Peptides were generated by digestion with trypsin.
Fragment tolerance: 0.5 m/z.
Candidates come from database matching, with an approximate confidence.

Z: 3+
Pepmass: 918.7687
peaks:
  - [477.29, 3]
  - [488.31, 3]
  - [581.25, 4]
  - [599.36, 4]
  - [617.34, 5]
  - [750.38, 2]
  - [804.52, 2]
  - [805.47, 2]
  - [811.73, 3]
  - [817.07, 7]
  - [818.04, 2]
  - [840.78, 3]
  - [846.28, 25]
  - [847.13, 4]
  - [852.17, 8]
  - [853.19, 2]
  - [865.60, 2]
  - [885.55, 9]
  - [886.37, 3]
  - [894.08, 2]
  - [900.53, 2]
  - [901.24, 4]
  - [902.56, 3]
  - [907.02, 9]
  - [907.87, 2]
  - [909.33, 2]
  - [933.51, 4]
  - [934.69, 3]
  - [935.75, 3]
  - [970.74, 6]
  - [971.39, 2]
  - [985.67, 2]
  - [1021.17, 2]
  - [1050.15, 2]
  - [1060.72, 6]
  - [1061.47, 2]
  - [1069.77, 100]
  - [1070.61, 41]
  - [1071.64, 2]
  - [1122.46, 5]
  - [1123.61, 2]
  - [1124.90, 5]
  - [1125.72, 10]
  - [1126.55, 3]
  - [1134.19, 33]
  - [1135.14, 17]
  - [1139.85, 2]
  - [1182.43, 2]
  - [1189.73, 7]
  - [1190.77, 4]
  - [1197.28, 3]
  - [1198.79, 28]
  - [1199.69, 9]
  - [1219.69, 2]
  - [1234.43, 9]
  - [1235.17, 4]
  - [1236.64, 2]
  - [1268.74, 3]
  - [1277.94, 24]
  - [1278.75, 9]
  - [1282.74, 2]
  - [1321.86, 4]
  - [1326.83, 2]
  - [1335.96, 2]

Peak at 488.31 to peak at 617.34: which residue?
The gap comes to 129.03. The residue that fits is glutamate (E), residue mass 129.04.

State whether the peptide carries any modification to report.
No, none.

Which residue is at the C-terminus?
That is lysine (K).

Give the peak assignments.
y4	477.29
y7	804.52
y8	933.51
y16^2+	885.55
y18^2+	970.74
y19^2+	1021.17
y20^2+	1069.77
y21^2+	1134.19
y22^2+	1198.79
y23^2+	1234.43
y24^2+	1277.94
b5	488.31
b6	617.34
b11	1122.46
b23^2+	1197.28
y24-H2O^3+	846.28
b6-H2O	599.36
y8 iso1	934.69
b11 iso1	1123.61

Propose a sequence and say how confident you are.
* LSSAEEPTAVHPGETDTVEEVVDSQK, 0.99

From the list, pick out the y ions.
y4, y7, y8, y16, y18, y19, y20, y21, y22, y23 and y24.